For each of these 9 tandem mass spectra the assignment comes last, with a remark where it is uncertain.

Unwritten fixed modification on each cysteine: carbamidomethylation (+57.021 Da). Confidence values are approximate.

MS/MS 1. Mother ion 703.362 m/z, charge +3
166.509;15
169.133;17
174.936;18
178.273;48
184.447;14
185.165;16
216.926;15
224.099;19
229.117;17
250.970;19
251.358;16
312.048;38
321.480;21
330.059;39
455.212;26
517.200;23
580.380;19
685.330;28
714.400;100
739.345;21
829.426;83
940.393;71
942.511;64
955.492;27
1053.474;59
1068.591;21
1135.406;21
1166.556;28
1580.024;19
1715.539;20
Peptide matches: no confident match

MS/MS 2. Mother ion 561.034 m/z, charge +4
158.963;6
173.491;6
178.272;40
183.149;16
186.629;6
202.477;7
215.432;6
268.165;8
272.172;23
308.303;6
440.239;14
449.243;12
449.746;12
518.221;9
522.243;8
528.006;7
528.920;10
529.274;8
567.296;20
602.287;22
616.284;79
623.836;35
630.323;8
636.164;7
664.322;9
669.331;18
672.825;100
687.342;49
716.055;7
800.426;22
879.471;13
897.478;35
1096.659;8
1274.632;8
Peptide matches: no confident match

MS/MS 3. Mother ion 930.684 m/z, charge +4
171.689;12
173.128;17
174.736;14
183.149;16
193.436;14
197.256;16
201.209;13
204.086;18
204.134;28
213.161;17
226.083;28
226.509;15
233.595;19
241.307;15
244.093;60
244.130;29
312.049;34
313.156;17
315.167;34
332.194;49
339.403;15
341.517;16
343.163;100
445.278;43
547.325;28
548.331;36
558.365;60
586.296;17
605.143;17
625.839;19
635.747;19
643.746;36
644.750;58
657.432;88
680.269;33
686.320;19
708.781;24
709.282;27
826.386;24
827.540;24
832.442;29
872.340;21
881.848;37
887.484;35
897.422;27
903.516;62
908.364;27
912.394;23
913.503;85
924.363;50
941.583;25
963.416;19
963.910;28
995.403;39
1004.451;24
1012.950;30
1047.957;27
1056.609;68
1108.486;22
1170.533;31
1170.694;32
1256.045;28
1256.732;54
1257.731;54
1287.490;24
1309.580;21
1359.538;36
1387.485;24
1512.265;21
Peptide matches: no reliable match

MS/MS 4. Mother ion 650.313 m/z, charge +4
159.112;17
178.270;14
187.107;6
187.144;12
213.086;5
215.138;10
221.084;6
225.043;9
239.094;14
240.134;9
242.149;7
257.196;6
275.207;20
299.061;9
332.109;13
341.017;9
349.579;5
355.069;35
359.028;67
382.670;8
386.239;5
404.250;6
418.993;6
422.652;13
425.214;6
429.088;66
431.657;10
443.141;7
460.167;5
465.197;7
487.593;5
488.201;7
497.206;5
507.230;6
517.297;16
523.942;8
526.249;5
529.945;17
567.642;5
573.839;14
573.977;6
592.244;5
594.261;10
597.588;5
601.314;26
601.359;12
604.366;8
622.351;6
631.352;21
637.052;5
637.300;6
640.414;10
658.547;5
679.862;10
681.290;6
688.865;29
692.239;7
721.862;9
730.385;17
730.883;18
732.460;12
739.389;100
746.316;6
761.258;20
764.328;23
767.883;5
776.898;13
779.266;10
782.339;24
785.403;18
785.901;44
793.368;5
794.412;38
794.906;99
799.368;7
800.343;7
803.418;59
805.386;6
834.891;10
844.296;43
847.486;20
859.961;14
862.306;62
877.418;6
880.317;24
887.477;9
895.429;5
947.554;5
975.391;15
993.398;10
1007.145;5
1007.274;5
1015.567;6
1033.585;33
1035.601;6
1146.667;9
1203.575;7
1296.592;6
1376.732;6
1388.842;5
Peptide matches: {"SVNHS[Phospho]SSTLQTDDISVDKTVEKK": "75%", "SVNHSS[Phospho]STLQTDDISVDKTVEKK": "15%", "S[Phospho]VNHSSSTLQTDDISVDKTVEKK": "5%"}
Marked peaks, taking the likeliest candidate:
y13++: 739.389
y14-NH3++: 794.906
b8-H2O: 862.306
y14++: 803.418
y14-H2O++: 794.412
y9: 1033.585
y12++: 688.865
b8: 880.317
b8-H3PO4: 782.339
y11++: 631.352
b7-H2O: 761.258
y2: 275.207
y7: 847.486
y13-NH3++: 730.883
y13-H2O++: 730.385
a2: 159.112
y9++: 517.297
b9-H2O: 975.391
y15++: 859.961
y10++: 573.839
int. TDD: 332.109
y6: 732.460
int. TL-CO: 187.144
b8-H2O++: 431.657
y12-H2O++: 679.862
b9: 993.398
int. TL: 215.138
b6-H3PO4: 594.261
b7: 779.266
y10: 1146.667
y5: 604.366
b6: 692.239
b9-H2O++: 488.201
int. LQ: 242.149
y2-H2O: 257.196
b2: 187.107
y9-H2O: 1015.567
y3: 404.250
b5-H3PO4: 507.230
b7-H3PO4: 681.290
y11-H2O++: 622.351
y12: 1376.732
b9-H3PO4: 895.429
y3-H2O: 386.239
int. QTDD: 460.167
b9++: 497.206

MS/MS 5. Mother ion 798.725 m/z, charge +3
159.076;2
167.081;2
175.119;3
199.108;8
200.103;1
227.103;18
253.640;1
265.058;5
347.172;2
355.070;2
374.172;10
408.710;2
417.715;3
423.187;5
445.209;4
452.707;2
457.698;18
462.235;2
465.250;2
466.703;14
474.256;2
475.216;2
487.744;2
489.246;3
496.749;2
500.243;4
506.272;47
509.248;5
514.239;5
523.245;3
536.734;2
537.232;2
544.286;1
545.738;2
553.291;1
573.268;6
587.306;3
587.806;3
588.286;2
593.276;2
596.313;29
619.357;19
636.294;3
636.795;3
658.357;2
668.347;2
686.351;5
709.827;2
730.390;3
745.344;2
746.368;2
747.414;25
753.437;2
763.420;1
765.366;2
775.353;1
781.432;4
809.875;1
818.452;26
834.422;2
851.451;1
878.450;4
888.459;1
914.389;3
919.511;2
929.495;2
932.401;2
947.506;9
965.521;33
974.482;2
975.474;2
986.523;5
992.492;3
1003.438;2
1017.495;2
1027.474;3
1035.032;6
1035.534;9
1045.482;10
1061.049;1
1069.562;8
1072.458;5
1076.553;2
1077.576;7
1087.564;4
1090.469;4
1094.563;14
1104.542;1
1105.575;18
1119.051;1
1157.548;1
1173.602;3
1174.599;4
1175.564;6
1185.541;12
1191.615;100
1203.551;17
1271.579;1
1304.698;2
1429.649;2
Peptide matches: {"SAPS[Phospho]PVRNNSLPEFAQLPSFR": "98%"}
Marked peaks:
y10: 1191.615
y4: 506.272
y8: 965.521
y10++: 596.313
y7: 818.452
y6: 747.414
y5: 619.357
int. PE: 227.103
b11-H3PO4: 1105.575
b11: 1203.551
y9: 1094.563
b11-H2O: 1185.541
int. PEF: 374.172
y8-H2O: 947.506
y19-H3PO4++: 1069.562
int. PE-CO: 199.108
a11: 1175.564
int. PEFAQ: 573.268
int. PEFAQL: 686.351
y17++: 986.523
b10-H2O: 1072.458
int. PS[Phospho]: 265.058
b10: 1090.469
int. PEFA: 445.209
y10-NH3: 1174.599
y10-H2O++ 13C: 587.806
b10-H3PO4: 992.492
y10-H2O++: 587.306
y4-NH3: 489.246
y1: 175.119
y6-NH3: 730.390
y10-H2O: 1173.602
b2: 159.076
int. FAQ: 347.172
b11-H2O++: 593.276
b10-H3PO4++: 496.749
b10-H2O++ 13C: 537.232
b10-H2O++: 536.734
y11: 1304.698
b10++: 545.738
int. PVRNNS: 668.347
y9-H2O: 1076.553
y8-H2O++: 474.256
b9: 1003.438
b13: 1429.649
b7: 775.353
int. AQ: 200.103
y4++: 253.640
b11-H3PO4++: 553.291
y15++: 888.459

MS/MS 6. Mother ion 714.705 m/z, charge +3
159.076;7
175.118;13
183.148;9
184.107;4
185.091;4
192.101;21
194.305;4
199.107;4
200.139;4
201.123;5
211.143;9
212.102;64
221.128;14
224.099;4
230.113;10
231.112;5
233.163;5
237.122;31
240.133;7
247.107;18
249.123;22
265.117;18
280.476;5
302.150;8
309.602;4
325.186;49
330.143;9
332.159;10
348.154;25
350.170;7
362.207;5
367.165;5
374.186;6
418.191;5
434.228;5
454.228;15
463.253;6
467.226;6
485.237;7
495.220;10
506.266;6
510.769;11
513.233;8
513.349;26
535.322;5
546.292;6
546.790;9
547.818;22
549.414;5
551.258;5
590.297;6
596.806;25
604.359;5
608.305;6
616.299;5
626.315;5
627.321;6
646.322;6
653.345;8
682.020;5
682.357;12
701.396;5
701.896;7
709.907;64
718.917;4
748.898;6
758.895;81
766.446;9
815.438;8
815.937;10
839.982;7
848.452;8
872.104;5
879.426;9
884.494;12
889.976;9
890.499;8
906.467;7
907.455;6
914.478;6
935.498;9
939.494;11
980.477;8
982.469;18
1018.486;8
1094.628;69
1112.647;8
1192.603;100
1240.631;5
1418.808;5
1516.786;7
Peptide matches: {"YTTFLPNIPISSQS[Phospho]PLKR": "80%", "YTTFLPNIPISS[Phospho]QSPLKR": "10%", "YTTFLPNIPIS[Phospho]SQSPLKR": "5%"}
Marked peaks, taking the likeliest candidate:
y10: 1192.603
y13++: 758.895
y10-H3PO4: 1094.628
y13-H3PO4++: 709.907
int. PN: 212.102
int. LPN: 325.186
a2: 237.122
y4: 513.349
b3-H2O: 348.154
y10++: 596.806
int. TF: 249.123
y10-H3PO4++: 547.818
y8: 982.469
b2: 265.117
b2-H2O: 247.107
int. TF-CO: 221.128
y1: 175.118
y8-H3PO4: 884.494
y16++: 939.494
int. TTF-H2O: 332.159
y14++ 13C: 815.937
b4-H2O: 495.220
y14-H3PO4++: 766.446
int. LP-CO: 183.148
b17-H3PO4++: 935.498
int. LP: 211.143
b4: 513.233
y16-H3PO4++: 890.499
y11++: 653.345
y14++: 815.438
a4: 485.237
y15-H3PO4++: 839.982
int. TTF: 350.170
y13: 1516.786
b5-H2O: 608.305
int. TTFL: 463.253
int. TFL: 362.207
int. PNIPI: 535.322
y13-H3PO4: 1418.808
y11-H3PO4++: 604.359
int. TF-H2O: 231.112
b5: 626.315
int. IS: 201.123
y3-NH3++: 200.139
int. PN-CO: 184.107

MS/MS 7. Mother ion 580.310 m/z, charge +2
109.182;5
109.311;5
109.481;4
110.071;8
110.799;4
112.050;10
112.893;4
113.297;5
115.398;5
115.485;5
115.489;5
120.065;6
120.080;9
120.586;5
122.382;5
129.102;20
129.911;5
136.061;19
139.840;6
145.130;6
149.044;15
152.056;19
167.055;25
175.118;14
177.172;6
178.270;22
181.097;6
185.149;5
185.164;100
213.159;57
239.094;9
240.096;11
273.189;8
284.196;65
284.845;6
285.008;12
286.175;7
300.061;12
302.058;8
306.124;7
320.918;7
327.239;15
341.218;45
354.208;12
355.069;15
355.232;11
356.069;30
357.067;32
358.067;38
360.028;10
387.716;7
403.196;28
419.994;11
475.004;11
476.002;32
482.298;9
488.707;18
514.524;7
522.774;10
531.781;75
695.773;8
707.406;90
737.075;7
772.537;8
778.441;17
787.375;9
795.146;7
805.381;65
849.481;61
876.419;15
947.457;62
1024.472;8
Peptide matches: unassigned

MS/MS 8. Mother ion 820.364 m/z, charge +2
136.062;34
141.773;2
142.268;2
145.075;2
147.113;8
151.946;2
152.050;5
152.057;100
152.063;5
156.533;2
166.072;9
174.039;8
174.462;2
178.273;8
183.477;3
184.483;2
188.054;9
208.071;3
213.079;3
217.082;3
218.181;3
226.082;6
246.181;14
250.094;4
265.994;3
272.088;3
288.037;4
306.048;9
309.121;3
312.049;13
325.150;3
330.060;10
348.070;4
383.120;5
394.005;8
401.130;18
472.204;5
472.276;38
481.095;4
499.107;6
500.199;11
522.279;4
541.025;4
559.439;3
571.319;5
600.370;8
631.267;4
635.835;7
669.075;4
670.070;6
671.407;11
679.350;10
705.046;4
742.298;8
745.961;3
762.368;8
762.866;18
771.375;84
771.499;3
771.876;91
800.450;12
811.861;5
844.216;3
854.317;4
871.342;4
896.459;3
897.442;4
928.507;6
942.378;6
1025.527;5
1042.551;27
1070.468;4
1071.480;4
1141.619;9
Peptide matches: {"S[Phospho]DSEVNQEAKPEVK": "98%"}
Marked peaks:
p-H3PO4++ 13C: 771.876
p-H3PO4++: 771.375
y4: 472.276
y9: 1042.551
b4-H3PO4: 401.130
y2: 246.181
y7: 800.450
b5-H3PO4: 500.199
y6: 671.407
y12++: 679.350
y10: 1141.619
y1: 147.113
y5: 600.370
b7-H3PO4: 742.298
y11++: 635.835
y8: 928.507
b9-H3PO4: 942.378
b4: 499.107
y9-NH3: 1025.527
y10++: 571.319
b10-H3PO4 13C: 1071.480
b8-H3PO4: 871.342
b4-H2O: 481.095
b10-H3PO4: 1070.468
int. SE: 217.082
b3-H3PO4: 272.088

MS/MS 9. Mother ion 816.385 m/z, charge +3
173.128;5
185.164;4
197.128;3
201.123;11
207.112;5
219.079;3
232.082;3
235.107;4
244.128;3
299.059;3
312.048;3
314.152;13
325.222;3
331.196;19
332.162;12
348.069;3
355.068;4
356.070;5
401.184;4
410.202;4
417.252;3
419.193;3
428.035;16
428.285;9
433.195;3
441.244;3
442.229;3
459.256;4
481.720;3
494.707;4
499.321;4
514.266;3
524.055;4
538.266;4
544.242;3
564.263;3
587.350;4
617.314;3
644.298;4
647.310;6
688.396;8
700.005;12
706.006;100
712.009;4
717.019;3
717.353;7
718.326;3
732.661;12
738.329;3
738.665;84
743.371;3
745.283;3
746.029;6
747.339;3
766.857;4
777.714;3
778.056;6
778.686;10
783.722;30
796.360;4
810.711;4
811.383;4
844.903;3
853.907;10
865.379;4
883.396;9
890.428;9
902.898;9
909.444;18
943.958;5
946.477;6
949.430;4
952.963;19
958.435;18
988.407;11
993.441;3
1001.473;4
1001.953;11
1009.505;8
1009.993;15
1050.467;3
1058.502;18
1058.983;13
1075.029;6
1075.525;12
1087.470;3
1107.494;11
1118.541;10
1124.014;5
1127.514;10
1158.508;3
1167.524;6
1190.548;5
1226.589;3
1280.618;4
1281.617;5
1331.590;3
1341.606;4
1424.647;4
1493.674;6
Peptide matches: {"ISMLSPVKS[Phospho]SFDEEETKQPSK": "80%", "ISMLSPVKSS[Phospho]FDEEETKQPSK": "15%"}
Marked peaks, taking the likeliest candidate:
y18+++: 706.006
p-H3PO4+++: 783.722
y3: 331.196
y17-H3PO4++: 952.963
y16++: 958.435
y16-H3PO4++: 909.444
y18++: 1058.502
b18-H3PO4++: 1009.993
b18++: 1058.983
b3-H2O: 314.152
y9: 1075.525
b3: 332.162
y17++: 1001.953
b19++: 1107.494
b2: 201.123
y20-H3PO4++: 1118.541
y20+++: 778.686
y6: 688.396
y18-H3PO4++: 1009.505
y13-H3PO4: 1493.674
y8: 946.477
y20++: 1167.524
y19-H3PO4++: 1075.029
y19++: 1124.014
int. SF-CO: 207.112
a2: 173.128
y10: 1190.548
y12: 1424.647
y14-H3PO4++: 811.383
y9++: 538.266
y5: 587.350
y16-H2O++: 949.430
y4: 459.256
int. SF: 235.107
p-NH3+++: 810.711
y17-NH3++: 993.441
int. SMLS: 419.193
y13-H3PO4++: 747.339
b5-H2O: 514.266
y4-NH3: 442.229
int. PVK: 325.222
y4-H2O: 441.244
int. SM: 219.079
int. PV: 197.128
b18-NH3++: 1050.467

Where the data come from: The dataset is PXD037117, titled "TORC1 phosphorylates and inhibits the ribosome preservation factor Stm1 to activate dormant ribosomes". Species in the dataset: Saccharomyces cerevisiae and Homo sapiens. Acquired on Orbitrap Fusion Lumos.